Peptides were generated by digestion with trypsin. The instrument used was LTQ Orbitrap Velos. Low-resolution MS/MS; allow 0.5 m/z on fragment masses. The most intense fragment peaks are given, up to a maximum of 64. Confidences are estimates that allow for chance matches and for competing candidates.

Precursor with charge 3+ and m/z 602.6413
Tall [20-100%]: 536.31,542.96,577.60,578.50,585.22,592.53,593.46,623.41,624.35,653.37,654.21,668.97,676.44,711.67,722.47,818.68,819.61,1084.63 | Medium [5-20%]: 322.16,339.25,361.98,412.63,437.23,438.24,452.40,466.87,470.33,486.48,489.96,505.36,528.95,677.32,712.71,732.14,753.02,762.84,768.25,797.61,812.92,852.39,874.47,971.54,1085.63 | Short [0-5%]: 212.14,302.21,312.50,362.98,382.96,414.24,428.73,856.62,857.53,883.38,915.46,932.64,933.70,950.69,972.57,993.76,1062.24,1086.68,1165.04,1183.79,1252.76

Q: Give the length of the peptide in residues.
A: The peptide has 16 residues.

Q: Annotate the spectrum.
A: y_2 322.16; y_3 437.23; y_4 536.31; y_5 623.41; y_6 722.47; y_6²⁺ 361.98; y_8 932.64; y_8²⁺ 466.87; y_11²⁺ 668.97; y_14²⁺ 818.68; b_5 470.33; b_8 874.47; b_9 971.54; b_9²⁺ 486.48; b_10 1084.63; b_10²⁺ 542.96; b_11 1183.79; b_11²⁺ 592.53; y_13-H2O²⁺ 753.02; b_5-H2O 452.40; b_8-H2O²⁺ 428.73; b_12-H2O 1252.76; b_13-H2O²⁺ 676.44; y_3 13C 438.24; y_5 13C 624.35; y_8 13C 933.70; b_9 13C 972.57; b_10 13C 1085.63

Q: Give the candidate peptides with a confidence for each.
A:
- GILSVC(cam)DEPLVSVDFR | very high, 99%

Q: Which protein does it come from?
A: Glyceraldehyde-3-phosphate dehydrogenase (POPTR_014G140500, A9PI59, Populus trichocarpa), residues 340 to 355 (other genes whose proteins hold it: 5).

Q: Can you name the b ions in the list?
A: b5, b8, b9, b10 and b11.

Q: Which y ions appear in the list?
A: y2, y3, y4, y5, y6, y8, y11 and y14.